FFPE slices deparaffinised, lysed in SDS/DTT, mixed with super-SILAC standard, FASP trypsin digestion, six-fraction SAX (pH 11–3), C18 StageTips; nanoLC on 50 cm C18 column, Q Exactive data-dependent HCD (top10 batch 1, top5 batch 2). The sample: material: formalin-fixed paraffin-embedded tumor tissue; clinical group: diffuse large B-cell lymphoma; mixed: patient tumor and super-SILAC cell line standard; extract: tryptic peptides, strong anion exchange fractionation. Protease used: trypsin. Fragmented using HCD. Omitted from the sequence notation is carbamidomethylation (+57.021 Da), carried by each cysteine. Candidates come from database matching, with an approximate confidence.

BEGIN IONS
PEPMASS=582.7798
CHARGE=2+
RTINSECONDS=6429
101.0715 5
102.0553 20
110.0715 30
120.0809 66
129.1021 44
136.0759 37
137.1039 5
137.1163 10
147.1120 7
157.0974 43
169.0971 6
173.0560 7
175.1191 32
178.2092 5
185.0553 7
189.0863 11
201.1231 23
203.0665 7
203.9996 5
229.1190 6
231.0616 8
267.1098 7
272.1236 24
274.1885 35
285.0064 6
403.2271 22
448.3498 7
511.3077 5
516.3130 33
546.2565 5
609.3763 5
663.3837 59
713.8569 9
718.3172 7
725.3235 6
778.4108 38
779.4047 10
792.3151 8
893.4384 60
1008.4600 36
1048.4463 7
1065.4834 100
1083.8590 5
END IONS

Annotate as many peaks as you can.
{"175.1191": "y1 +R", "274.1885": "y2 +V", "403.2271": "y3 +E", "516.3130": "y4 +L", "663.3837": "y5 +F", "778.4108": "y6 +D", "893.4384": "y7 +N(deam)", "1008.4600": "y8 +D", "1065.4834": "y9 +G", "157.0974": "b2 +VG", "272.1236": "b3 +D", "1048.4463": "y9-NH3", "129.1021": "a2", "173.0560": "int. GD", "201.1231": "int. EV-CO", "203.0665": "int. DN(deam)-CO", "229.1190": "int. EV", "231.0616": "int. DN(deam)", "102.0553": "E immonium", "120.0809": "F immonium"}

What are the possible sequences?
VGDN(deam)DFLEVR, 99%

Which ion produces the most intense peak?
The ion observed at m/z 1065.4834 is y9. It represents the last 9 residues (GDNDFLEVR), charge 1+.

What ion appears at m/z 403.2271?
What appears at m/z 403.2271 is y3, namely the last 3 residues (EVR), charge 1+.

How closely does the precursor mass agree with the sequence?
The expected m/z is 582.7802, making the error -0.7 ppm.

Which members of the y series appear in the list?
y1, y2, y3, y4, y5, y6, y7, y8 and y9.